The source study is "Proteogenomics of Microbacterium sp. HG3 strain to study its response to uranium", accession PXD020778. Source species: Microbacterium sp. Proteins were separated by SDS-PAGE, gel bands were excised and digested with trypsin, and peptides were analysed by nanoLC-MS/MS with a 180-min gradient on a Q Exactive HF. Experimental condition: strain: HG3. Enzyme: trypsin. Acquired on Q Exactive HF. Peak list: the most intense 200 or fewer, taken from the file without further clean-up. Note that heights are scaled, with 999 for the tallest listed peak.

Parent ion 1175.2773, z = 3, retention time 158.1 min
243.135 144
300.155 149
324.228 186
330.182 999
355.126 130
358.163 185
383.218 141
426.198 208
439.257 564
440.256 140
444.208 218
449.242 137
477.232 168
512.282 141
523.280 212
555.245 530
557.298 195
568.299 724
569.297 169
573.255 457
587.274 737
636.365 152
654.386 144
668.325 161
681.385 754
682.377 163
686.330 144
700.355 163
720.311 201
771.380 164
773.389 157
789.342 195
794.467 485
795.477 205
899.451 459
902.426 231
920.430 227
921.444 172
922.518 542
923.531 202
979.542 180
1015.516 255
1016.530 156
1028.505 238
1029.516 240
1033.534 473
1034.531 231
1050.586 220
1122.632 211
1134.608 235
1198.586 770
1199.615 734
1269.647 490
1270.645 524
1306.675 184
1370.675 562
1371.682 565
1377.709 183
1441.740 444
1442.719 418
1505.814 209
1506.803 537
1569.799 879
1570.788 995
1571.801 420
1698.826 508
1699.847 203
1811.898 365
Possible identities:
1) FSLEGGESLIPLLDEILQGAATAGLEGAAIGM(+15.99)AHR 90%
Mods: oxidation on M32
Chemical formula: C154H251N41O51S
Error: +2.1 ppm
Bonds covered: 15 of 34
Order not fixed by the main ion series: F1-E4, G5-E7, S8-L9, P11-Q18, G19-A20, G24-L25, G27-A28, G31-M32, A33-R35
Peak annotations: 300.155 is int. LEG | 324.228 is int. LIP | 330.182 is b3-H2O | 358.163 is int. LDE | 383.218 is y3 | 439.257 is int. PLLD | 449.242 is a4 | 477.232 is b4 | 568.299 is int. PLLDE | 569.297 is int. PLLDE iso1 | 573.255 is b6-H2O | 587.274 is y5 | 681.385 is int. PLLDEI | 700.355 is y6 | 720.311 is b7 | 771.380 is y7 | 789.342 is b8-H2O | 899.451 is y9 | 902.426 is b9-H2O | 920.430 is b9 | 1015.516 is b10-H2O | 1028.505 is y10 | 1029.516 is y10 iso1 | 1033.534 is b10 | 1034.531 is b10 iso1 | 1134.608 is y12-CH4SO | 1198.586 is y12 | 1269.647 is y13 | 1270.645 is y13 iso1 | 1370.675 is y14 | 1371.682 is y14 iso1 | 1441.740 is y15 | 1569.799 is y17